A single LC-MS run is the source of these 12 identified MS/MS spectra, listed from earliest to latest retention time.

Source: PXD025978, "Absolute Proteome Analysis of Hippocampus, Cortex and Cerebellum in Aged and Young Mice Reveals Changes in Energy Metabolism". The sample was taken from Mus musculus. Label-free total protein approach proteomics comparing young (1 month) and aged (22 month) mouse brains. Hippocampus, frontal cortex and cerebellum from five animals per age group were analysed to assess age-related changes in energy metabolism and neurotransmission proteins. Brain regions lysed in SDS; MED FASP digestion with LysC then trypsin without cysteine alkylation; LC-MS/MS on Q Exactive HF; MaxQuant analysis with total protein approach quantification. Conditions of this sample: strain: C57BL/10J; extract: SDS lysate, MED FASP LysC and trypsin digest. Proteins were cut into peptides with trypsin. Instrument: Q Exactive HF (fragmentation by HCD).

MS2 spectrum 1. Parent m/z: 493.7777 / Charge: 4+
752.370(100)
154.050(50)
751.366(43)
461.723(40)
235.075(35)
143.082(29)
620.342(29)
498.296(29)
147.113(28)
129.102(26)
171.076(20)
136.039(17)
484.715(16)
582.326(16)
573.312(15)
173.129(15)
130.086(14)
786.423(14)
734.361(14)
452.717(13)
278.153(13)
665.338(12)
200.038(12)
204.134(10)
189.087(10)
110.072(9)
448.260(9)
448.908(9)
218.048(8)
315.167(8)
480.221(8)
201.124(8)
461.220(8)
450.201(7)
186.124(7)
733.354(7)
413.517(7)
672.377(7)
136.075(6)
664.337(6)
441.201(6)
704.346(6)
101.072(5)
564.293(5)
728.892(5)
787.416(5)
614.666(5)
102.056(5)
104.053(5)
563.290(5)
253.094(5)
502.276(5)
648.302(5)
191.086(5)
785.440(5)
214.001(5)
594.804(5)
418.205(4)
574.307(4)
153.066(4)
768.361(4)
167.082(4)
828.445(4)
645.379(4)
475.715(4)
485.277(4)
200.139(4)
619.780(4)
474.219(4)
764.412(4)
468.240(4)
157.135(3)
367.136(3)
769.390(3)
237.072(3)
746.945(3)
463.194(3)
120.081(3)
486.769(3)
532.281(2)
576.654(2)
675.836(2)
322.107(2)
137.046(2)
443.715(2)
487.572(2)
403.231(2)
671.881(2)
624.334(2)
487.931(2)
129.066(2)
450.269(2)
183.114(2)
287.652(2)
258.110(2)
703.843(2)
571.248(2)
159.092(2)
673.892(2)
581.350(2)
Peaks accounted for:
- y1, 147.113
- y2, 204.134
- y4, 403.231
- y5, 532.281
- y13(2+), 746.945
- y13(3+), 498.296
- y15(3+), 582.326
- y16(3+), 620.342
- b4, 480.221
- b13(2+), 785.440
- y1-18, 129.102
- y1-17, 130.086
- y2-18, 186.124
- y3-17, 315.167
- b4-17, 463.194
- a2, 200.139
- imm(Q), 101.072
- imm(E), 102.056
- imm(H), 110.072
Match: INHDLRHRVTVVEAQGK
Estimated confidence: 90%
Protein match: RILP-like protein 1 (Rilpl1, Q9JJC6) | Position in protein: 204-220 | Protein's organism: Mus musculus

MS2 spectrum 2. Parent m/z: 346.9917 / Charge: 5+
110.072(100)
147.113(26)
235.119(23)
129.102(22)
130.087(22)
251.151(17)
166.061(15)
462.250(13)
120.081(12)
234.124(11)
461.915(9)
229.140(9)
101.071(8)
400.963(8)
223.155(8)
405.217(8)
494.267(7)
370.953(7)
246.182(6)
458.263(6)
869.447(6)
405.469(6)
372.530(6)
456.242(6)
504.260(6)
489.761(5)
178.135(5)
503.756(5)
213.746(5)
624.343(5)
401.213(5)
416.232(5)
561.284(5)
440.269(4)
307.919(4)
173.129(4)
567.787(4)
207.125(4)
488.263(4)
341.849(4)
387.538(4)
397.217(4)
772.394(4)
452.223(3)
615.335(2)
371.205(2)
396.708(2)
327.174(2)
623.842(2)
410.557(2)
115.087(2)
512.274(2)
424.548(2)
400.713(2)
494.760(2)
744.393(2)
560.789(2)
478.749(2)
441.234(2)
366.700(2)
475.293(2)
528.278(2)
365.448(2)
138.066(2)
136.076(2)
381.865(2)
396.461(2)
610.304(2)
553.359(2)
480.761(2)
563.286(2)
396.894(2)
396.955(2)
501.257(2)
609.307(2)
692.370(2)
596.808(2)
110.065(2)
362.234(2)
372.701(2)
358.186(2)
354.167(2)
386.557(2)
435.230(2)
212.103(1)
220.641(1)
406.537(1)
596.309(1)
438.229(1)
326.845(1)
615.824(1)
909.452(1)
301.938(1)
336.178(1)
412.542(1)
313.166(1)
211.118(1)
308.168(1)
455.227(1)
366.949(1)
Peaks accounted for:
- y1, 147.113
- y2, 246.182
- y4, 475.293
- y10(2+), 623.842
- y10(3+), 416.232
- y11(2+), 692.370
- y11(3+), 461.915
- y12(3+), 494.267
- b2, 251.151
- y1-18, 129.102
- y1-17, 130.087
- y4-17, 458.263
- y4-18(2+), 229.140
- a2, 223.155
- internal HP-28, 207.125
- internal HP, 235.119
- internal SRIM, 488.263
- imm(Q), 101.071
- imm(H), 110.072
- imm(F), 120.081
- y11(3+) M+1, 462.250
Match: LHPHFSRIMHQTVK
Estimated confidence: 99%
Protein match: Hexokinase-1 (Hk1, P17710) | Position in protein: 923-936 | Protein's organism: Mus musculus

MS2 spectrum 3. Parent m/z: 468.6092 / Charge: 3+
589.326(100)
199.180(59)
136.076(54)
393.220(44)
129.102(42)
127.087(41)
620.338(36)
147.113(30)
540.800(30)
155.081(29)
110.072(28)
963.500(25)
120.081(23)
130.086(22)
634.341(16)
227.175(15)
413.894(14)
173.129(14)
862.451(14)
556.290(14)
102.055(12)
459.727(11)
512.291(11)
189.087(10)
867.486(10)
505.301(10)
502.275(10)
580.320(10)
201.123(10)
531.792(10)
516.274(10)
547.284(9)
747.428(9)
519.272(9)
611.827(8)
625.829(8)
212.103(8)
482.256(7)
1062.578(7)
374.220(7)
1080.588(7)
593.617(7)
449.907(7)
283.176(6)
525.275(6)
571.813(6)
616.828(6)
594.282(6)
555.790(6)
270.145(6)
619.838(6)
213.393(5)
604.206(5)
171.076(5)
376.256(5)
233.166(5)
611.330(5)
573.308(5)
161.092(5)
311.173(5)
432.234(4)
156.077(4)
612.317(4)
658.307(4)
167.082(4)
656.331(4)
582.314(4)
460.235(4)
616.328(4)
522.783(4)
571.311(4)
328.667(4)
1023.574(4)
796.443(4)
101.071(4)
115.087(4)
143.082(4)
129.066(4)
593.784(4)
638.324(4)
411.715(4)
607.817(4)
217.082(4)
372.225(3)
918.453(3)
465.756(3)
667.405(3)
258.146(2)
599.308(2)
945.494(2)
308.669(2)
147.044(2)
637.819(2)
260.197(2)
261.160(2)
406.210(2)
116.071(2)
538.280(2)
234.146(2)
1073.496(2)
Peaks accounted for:
- y1, 147.113
- y2, 260.197
- y6, 667.405
- y7, 796.443
- y8, 867.486
- y10, 1023.574
- y10(2+), 512.291
- y11, 1080.588
- y11(2+), 540.800
- y12(2+), 589.326
- y12(3+), 393.220
- b2, 227.175
- y1-18, 129.102
- y1-17, 130.086
- y11-18, 1062.578
- y11-18(2+), 531.792
- y12-18(2+), 580.320
- a2, 199.180
- internal PGG, 212.103
- internal PGGV, 311.173
- imm(E), 102.055
- imm(H), 110.072
Match: IIPGGVAERHGGLK
Estimated confidence: 98%
Protein match: Protein lin-7 homolog A (Lin7a, Q8JZS0) | Position in protein: 137-150 | Protein's organism: Mus musculus

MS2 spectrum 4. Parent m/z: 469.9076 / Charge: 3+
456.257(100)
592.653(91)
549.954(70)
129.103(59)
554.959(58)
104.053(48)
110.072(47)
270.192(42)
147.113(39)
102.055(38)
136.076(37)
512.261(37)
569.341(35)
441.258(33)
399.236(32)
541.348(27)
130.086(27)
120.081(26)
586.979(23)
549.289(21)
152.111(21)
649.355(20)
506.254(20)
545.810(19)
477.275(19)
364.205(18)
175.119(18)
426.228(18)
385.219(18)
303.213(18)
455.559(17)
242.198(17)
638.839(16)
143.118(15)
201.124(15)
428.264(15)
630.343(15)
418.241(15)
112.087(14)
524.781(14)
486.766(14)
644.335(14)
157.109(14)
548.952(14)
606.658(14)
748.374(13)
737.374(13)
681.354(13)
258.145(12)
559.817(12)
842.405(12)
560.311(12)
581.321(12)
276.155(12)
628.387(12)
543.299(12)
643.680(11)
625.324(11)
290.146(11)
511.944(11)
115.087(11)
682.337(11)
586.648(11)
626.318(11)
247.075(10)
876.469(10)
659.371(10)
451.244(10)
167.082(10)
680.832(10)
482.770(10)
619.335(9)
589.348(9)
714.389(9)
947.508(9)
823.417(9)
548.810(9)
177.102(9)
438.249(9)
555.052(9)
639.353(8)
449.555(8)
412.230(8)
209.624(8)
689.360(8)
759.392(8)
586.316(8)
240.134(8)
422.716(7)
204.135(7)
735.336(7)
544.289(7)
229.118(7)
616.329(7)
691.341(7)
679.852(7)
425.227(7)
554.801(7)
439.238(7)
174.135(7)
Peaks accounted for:
- y1, 147.113
- y2, 276.155
- y4, 506.254
- y5, 619.335
- y6, 748.374
- y7, 876.469
- y8, 947.508
- y9(2+), 524.781
- y10(2+), 581.321
- y11(2+), 638.839
- y11(3+), 426.228
- b2, 247.075
- y1-18, 129.103
- y1-17, 130.086
- y2-18, 258.145
- imm(E), 102.055
- imm(M), 104.053
Match: MDLTAKELTEEK
Estimated confidence: 90%
Protein match: Malate dehydrogenase, cytoplasmic (Mdh1, P14152) | Position in protein: 313-324 | Protein's organism: Mus musculus

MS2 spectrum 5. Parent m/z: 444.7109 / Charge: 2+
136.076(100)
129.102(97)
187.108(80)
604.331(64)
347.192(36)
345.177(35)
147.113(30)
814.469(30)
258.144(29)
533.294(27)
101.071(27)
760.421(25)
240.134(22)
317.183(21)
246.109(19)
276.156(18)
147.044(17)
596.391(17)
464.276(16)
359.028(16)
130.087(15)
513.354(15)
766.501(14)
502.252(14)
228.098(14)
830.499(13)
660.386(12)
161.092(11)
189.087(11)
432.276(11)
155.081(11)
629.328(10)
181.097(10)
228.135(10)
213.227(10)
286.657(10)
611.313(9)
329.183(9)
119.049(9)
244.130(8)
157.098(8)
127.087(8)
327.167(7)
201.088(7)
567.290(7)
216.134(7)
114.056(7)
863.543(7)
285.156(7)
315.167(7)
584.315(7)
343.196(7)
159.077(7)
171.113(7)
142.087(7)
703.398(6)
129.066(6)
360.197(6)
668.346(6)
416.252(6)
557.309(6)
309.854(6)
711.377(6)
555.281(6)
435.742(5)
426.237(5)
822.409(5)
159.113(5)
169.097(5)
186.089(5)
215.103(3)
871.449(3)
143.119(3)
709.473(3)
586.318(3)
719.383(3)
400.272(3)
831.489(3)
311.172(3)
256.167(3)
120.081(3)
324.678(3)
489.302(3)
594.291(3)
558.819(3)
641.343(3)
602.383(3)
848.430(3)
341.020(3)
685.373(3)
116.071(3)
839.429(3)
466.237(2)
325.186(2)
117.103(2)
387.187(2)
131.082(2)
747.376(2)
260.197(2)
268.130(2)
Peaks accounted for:
- y1, 147.113
- y2, 276.156
- y4, 502.252
- b1, 114.056
- y1-18, 129.102
- y1-17, 130.087
- y2-18, 258.144
- y3-18, 387.187
Match: (ac)-AGCIPEEK
Estimated confidence: 90%
Protein match: Protein phosphatase 1E (Ppm1e, Q80TL0) | Position in protein: 2-9 | Protein's organism: Mus musculus
Apparently also in the isolation window: TSGVVQGVASVAEK, charge 3, m/z 444.58; its peaks: b2 189.087, b3 246.109, b4 345.177, y3 347.192, y5 533.294, y6 604.331, b7 629.328, y7 703.398, y8 760.421

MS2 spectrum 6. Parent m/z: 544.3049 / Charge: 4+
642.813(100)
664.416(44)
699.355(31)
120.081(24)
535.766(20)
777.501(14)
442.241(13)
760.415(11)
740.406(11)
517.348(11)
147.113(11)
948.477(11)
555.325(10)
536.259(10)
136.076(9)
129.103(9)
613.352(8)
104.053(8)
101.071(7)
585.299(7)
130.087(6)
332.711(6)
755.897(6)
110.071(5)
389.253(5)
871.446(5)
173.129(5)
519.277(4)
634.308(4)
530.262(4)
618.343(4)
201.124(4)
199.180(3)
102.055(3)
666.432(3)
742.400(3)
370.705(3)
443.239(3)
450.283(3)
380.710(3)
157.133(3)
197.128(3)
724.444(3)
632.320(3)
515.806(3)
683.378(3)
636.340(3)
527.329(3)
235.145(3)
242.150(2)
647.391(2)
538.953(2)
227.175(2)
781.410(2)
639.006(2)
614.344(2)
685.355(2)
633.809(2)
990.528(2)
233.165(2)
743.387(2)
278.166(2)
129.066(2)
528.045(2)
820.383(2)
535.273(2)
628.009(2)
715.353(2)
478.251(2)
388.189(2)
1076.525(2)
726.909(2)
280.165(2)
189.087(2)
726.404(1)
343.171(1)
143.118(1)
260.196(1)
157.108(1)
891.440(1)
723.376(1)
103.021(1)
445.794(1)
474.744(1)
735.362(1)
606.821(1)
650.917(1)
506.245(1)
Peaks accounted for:
- y1, 147.113
- y2, 260.196
- y4, 517.348
- y5, 664.416
- y5(2+), 332.711
- y6, 777.501
- y6(2+), 389.253
- y7(2+), 445.794
- b8(2+), 478.251
- b9(2+), 535.766
- b10(2+), 585.299
- b11(2+), 642.813
- b12(2+), 699.355
- b13(2+), 755.897
- b16(3+), 639.006
- y1-18, 129.103
- y1-17, 130.087
- y5-17, 647.391
- b11-18(2+), 633.809
- b15-17(2+), 871.446
- internal II-28, 199.180
- internal II, 227.175
- imm(E), 102.055
- imm(F), 120.081
Match: RPLERSSEDVDIIFTRLK
Estimated confidence: 99%
Protein match: Rap guanine nucleotide exchange factor 4 (Rapgef4, Q9EQZ6) | Position in protein: 22-39 | Protein's organism: Mus musculus
Apparently also in the isolation window: RDAVLQGMFYFRK, charge 3, m/z 544.29; its peaks: b3 343.171, b4 442.241, y3 450.283, b5 555.325, b7 740.406, y5 760.415, y7 948.477

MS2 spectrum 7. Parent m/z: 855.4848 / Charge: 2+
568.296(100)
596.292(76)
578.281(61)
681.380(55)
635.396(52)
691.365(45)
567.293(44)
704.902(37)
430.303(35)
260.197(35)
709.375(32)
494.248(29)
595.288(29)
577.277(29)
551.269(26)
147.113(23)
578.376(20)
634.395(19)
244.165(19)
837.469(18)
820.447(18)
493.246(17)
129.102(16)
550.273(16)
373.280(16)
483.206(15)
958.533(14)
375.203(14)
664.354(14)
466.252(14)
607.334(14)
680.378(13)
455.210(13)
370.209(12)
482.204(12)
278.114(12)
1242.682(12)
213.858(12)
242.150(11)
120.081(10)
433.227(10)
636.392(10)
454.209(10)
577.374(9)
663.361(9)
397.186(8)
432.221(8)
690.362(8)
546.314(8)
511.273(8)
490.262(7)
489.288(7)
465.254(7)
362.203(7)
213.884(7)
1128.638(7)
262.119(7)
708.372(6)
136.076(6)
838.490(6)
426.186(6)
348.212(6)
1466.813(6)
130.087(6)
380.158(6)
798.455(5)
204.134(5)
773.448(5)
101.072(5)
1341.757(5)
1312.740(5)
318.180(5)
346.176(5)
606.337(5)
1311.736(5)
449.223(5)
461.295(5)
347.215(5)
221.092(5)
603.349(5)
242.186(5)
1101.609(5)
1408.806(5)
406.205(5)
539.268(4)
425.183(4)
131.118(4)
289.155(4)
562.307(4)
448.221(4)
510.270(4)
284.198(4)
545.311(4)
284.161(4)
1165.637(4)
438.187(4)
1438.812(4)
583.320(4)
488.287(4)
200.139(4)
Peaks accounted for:
- y1, 147.113
- y2, 244.165
- y10, 1101.609
- y12, 1311.736
- y13, 1408.806
- y13(2+), 704.902
- b14, 1466.813
- y1-18, 129.102
- y1-17, 130.087
- b3-18, 284.161
- a14, 1438.812
- imm(Y), 136.076
- y12 M+1, 1312.740
Match: TSLPPISPGRYSPIPK
Estimated confidence: 90%
Protein match: Disks large homolog 2 (Dlg2, Q91XM9) | Position in protein: 317-332 | Protein's organism: Mus musculus

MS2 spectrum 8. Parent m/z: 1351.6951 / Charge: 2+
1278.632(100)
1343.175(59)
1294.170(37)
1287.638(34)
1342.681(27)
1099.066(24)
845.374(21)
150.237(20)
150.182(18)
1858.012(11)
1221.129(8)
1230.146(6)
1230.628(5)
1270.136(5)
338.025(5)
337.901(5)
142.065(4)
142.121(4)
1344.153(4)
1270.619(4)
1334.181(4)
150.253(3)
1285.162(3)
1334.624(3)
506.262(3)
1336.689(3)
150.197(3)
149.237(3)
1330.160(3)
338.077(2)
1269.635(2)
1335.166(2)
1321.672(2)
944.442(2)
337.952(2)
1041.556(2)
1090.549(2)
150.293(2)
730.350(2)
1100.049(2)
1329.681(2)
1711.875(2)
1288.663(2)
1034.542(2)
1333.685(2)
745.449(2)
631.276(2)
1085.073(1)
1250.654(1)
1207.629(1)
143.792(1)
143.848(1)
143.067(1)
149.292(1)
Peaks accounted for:
- y4, 506.262
- y16, 1858.012
- y22(2+), 1250.654
- y23(2+), 1294.170
- b6, 631.276
- b7, 730.350
- b8, 845.374
- b9, 944.442
- b19(2+), 1034.542
- b20(2+), 1099.066
- b22(2+), 1221.129
- b23(2+), 1278.632
- y23-18(2+), 1285.162
- b20-17(2+), 1090.549
- b23-18(2+), 1269.635
- b23-17(2+), 1270.136
- precursor-18(2+), 1342.681
- precursor-17(2+), 1343.175
Match: DSSGQRVDVSPTSQRLQLLEPFDK
Estimated confidence: 90%
Protein match: Aconitate hydratase, mitochondrial (Aco2, Q99KI0) | Position in protein: 550-573 | Protein's organism: Mus musculus

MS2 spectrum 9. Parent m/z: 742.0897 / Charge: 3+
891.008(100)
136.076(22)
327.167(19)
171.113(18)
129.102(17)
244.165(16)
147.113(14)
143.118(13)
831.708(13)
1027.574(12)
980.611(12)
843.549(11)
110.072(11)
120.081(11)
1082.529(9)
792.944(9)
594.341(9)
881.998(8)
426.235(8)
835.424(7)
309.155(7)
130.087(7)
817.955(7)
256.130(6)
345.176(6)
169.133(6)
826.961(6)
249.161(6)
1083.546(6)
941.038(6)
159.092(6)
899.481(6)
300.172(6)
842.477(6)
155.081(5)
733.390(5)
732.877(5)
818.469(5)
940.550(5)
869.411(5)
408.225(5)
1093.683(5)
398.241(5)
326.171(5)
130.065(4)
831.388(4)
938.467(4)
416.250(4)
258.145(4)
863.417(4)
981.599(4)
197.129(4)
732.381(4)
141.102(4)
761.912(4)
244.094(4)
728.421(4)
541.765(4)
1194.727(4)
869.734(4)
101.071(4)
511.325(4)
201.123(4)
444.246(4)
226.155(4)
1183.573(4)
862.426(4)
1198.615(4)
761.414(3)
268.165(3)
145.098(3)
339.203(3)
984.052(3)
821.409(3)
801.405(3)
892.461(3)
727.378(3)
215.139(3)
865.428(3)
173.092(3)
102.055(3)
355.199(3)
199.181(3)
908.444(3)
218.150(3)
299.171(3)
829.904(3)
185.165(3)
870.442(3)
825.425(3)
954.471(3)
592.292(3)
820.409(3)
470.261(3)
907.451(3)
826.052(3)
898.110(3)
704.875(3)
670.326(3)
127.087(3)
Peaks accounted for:
- y1, 147.113
- y8, 843.549
- y9, 980.611
- y10, 1093.683
- y11, 1194.727
- y13(2+), 728.421
- y14(2+), 792.944
- y15(2+), 842.477
- y16(2+), 891.008
- y17(2+), 940.550
- y18(2+), 984.052
- y19(2+), 1027.574
- b2, 171.113
- b3, 258.145
- b4, 345.176
- b5, 444.246
- y1-18, 129.102
- y1-17, 130.087
- y16-18(2+), 881.998
- b4-18, 327.167
- b5-18, 426.235
- b9-18, 865.428
- a2, 143.118
- a5, 416.250
- internal VP-28, 169.133
- internal VP, 197.129
- internal LS, 201.123
- internal TI, 215.139
- internal EN, 244.094
- internal PVE, 326.171
- imm(E), 102.055
- imm(H), 110.072
- imm(F), 120.081
Match: VASSVPVENFTIHGGLSRILK
Estimated confidence: 99%
Protein match: 2-oxoglutarate dehydrogenase complex component E1 (Ogdh, Q60597) | Position in protein: 620-640 | Protein's organism: Mus musculus

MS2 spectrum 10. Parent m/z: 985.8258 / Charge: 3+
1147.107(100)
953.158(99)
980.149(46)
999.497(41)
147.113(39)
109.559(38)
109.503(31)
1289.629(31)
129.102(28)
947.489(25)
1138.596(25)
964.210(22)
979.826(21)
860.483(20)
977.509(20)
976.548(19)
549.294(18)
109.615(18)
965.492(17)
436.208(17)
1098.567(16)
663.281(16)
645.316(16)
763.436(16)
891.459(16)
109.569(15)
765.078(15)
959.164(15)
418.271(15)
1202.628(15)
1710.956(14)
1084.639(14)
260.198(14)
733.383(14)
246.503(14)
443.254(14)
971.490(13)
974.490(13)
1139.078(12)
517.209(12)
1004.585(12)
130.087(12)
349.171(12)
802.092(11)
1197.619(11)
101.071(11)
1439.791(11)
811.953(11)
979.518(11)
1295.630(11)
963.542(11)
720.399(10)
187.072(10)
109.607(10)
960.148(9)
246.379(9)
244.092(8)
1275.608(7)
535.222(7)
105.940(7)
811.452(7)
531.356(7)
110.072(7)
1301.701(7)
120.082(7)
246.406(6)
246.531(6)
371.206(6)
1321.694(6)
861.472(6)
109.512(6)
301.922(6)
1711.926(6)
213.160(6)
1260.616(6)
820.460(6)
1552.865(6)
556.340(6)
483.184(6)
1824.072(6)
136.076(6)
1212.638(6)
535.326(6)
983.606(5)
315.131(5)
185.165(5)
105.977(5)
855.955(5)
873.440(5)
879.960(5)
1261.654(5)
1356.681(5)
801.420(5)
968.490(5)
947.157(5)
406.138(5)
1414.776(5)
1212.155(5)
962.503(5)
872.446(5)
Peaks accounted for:
- y1, 147.113
- y3, 371.206
- y12, 1289.629
- y12(2+), 645.316
- y20(2+), 1098.567
- y21(2+), 1147.107
- b4, 315.131
- b6, 535.222
- b7, 663.281
- y1-18, 129.102
- y1-17, 130.087
- y21-17(2+), 1138.596
- y22-17(2+), 1202.628
- b6-18, 517.209
- a2, 101.071
- precursor-18(3+), 979.826
- precursor-17(3+), 980.149
- internal GEG, 244.092
- internal PPNII, 535.326
- imm(H), 110.072
- imm(Y), 136.076
Match: GAGEGYQPPNIILDIQPGGNHVIEDSHK
Estimated confidence: 90%
Protein match: Prolyl endopeptidase-like (Prepl, Q8C167) | Position in protein: 668-695 | Protein's organism: Mus musculus
Apparently also in the isolation window: VLTEIIASRTPEELSAIK, charge 2, m/z 985.56; its peaks: b2 213.160, y2 260.198, y4 418.271, b4 443.254, y5 531.356, b5 556.340, b10 1084.639, b14 1552.865

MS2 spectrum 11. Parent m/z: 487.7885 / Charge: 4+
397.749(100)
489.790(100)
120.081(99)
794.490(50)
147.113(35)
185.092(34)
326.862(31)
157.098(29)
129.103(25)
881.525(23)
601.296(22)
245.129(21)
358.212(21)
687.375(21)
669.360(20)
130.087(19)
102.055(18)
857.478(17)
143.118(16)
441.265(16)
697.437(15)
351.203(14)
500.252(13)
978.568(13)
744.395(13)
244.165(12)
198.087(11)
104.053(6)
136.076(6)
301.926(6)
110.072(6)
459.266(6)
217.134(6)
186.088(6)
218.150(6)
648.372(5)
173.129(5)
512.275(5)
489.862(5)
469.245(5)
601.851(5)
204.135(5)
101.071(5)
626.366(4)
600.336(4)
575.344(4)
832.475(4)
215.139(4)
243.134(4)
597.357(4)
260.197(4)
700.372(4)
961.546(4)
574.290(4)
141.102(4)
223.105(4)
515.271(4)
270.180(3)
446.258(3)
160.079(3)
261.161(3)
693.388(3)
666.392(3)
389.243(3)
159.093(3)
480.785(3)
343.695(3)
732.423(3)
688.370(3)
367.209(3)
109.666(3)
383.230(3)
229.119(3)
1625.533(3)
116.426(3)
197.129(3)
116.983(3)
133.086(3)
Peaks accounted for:
- y1, 147.113
- y6, 697.437
- y7, 794.490
- y7(2+), 397.749
- y8, 881.525
- y8(2+), 441.265
- y9, 978.568
- y9(2+), 489.790
- y9(3+), 326.862
- b3, 358.212
- b5, 600.336
- b6, 687.375
- b8, 857.478
- y1-18, 129.103
- y1-17, 130.087
- y9-17, 961.546
- y9-18(2+), 480.785
- y13-17(2+), 666.392
- b6-18, 669.360
- internal PS-28, 157.098
- internal PS, 185.092
- internal PV, 197.129
- internal LE-28, 215.139
- internal PF-28, 217.134
- internal LE, 243.134
- internal PF, 245.129
- internal FL, 261.161
- internal PFLES, 574.290
- imm(E), 102.055
- imm(F), 120.081
Match: IPFLESLGLPSPPRTPVK
Estimated confidence: 98%
Protein match: Anion exchange protein (Slc4a4, E9Q8N8) | Position in protein: 1050-1067 | Protein's organism: Mus musculus

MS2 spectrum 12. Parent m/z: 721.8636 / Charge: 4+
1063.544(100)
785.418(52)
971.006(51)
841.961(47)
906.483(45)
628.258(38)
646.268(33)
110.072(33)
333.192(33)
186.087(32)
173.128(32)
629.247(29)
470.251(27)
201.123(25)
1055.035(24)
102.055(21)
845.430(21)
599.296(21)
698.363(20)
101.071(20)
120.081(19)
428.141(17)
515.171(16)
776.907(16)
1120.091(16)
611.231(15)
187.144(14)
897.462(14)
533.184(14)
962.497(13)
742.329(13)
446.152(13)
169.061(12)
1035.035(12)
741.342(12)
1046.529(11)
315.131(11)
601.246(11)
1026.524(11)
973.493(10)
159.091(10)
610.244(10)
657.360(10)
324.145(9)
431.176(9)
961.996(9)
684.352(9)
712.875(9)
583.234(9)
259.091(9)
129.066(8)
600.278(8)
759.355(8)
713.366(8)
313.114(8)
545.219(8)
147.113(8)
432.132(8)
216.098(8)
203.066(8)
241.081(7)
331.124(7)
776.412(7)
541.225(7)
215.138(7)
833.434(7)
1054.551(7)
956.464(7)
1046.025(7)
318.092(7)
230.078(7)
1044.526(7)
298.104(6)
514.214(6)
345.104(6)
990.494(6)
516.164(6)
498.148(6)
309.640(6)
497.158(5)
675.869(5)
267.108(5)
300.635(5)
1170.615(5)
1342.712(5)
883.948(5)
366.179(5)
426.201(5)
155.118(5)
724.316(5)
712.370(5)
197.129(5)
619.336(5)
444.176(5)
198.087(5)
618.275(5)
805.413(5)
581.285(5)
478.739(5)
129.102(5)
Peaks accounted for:
- y1, 147.113
- y2, 333.192
- y3, 470.251
- y4, 599.296
- y5, 698.363
- y6, 845.430
- y7, 973.493
- y8, 1044.526
- y10(2+), 657.360
- y12(2+), 785.418
- y13(2+), 841.961
- y14(2+), 906.483
- y15(2+), 971.006
- y16(2+), 1035.035
- y17(2+), 1063.544
- y18(2+), 1120.091
- y19(2+), 1170.615
- b2, 201.123
- b4, 431.176
- b5, 545.219
- b6, 646.268
- b7, 759.355
- y1-18, 129.102
- y4-18, 581.285
- y7-17(2+), 478.739
- y8-18, 1026.524
- y11-17(2+), 712.875
- y12-18(2+), 776.412
- y12-17(2+), 776.907
- y15-18(2+), 961.996
- y15-17(2+), 962.497
- y17-17(2+), 1055.035
- b6-18, 628.258
- b6-17, 629.247
- b7-18, 741.342
- b7-17, 742.329
- a2, 173.128
- a6, 618.275
- internal GQ, 186.087
- internal TI-28, 187.144
- internal TI-18, 197.129
- internal NT-18, 198.087
- internal SD, 203.066
- internal TI, 215.138
- internal NT, 216.098
- internal DN, 230.078
- internal EE-18, 241.081
- internal EE, 259.091
- internal EH, 267.108
- internal DNT-18, 313.114
- internal GQE, 315.131
- internal SDD, 318.092
- internal HW, 324.145
- internal DNT, 331.124
- internal DDN, 345.104
- internal VEH, 366.179
- internal GQEE, 444.176
- internal DDNT, 446.152
- imm(Q), 101.071
- imm(E), 102.055
- imm(H), 110.072
- imm(F), 120.081
- imm(W), 159.091
Match: LSDDNTIGQEEIQQRLAQFVEHWK
Estimated confidence: 99%
Protein match: Spectrin alpha chain, non-erythrocytic 1 (Sptan1, P16546) | Position in protein: 1830-1853 | Protein's organism: Mus musculus